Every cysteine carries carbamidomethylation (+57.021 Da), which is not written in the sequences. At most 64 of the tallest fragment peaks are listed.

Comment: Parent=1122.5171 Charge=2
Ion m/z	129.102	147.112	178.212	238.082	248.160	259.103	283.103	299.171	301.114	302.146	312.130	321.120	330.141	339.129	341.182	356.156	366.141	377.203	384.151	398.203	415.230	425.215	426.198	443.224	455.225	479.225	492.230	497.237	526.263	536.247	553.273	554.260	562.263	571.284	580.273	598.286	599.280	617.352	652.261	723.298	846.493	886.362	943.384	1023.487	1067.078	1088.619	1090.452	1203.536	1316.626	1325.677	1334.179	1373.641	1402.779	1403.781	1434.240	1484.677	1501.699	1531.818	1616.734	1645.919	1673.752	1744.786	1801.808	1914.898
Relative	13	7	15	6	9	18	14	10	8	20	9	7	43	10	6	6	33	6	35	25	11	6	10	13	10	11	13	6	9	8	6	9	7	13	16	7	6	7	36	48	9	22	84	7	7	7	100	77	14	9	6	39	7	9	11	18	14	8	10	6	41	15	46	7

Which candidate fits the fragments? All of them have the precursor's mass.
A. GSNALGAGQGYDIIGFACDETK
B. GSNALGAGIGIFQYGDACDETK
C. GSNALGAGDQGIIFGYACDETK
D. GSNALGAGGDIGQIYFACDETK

C. Number of matched b and y ions: 15 for A, 15 for B, 22 for C and 15 for D.

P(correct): 99%
Fragment matches:
1090.45	y9
943.38	y8
1203.54	y10
723.30	y6
1801.81	y17
330.14	b4
1673.75	y15
1373.64	y12
652.26	y5
886.36	y7
302.15	a4
259.10	b3
1484.68	y13-NH3
1744.79	y16
1316.63	y11
1501.70	y13
443.22	b5
492.23	y4
129.10	y1-H2O
571.28	b7
415.23	a5
426.20	b5-NH3
299.17	NAL internal
1616.73	y14
248.16	y2
554.26	b7-NH3
312.13	b4-H2O
301.11	GDQ internal
1023.49	b12-H2O
147.11	y1
1914.90	y18
377.20	y3
553.27	b7-H2O
425.22	b5-H2O